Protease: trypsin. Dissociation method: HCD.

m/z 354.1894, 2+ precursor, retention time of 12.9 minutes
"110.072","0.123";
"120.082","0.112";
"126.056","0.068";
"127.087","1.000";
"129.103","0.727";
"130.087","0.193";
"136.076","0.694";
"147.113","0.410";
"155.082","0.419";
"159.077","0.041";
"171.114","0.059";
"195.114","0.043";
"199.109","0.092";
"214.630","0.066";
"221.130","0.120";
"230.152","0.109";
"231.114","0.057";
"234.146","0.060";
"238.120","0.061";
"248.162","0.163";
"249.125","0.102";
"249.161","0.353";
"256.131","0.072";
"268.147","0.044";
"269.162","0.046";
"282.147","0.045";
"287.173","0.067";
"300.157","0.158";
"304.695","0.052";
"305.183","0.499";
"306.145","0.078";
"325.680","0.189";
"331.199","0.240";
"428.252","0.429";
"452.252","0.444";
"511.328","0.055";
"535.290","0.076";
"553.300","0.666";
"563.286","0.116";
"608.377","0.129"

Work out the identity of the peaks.
147.11 -> y1 +K, 248.16 -> y2 +T, 305.18 -> y3 +G, 452.25 -> y4 +F, 553.30 -> y5 +T, 325.68 -> y6++ +P, 155.08 -> b2 +GP, 256.13 -> b3 +T, 129.10 -> y1-H2O, 130.09 -> y1-NH3, 230.15 -> y2-H2O, 287.17 -> y3-H2O, 535.29 -> y5-H2O, 268.15 -> y5-H2O++, 238.12 -> b3-H2O, 127.09 -> a2, 159.08 -> internal GT, 171.11 -> internal PT-CO, 199.11 -> internal PT, 221.13 -> internal TF-CO, 231.11 -> internal TF-H2O, 249.13 -> internal TF, 306.15 -> internal TFG, 120.08 -> imm(F)

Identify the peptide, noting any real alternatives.
GPTFGTK
Conf.: very strong, 99%

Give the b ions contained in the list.
b2 and b3.

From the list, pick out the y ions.
y1, y2, y3, y4, y5 and y6.

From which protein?
Fe2OG dioxygenase domain-containing protein (CFC21_093871, A0A9R1LLW4), residues 188 to 194; number of other genes with the same peptide: 11.

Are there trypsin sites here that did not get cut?
Missed sites: 0.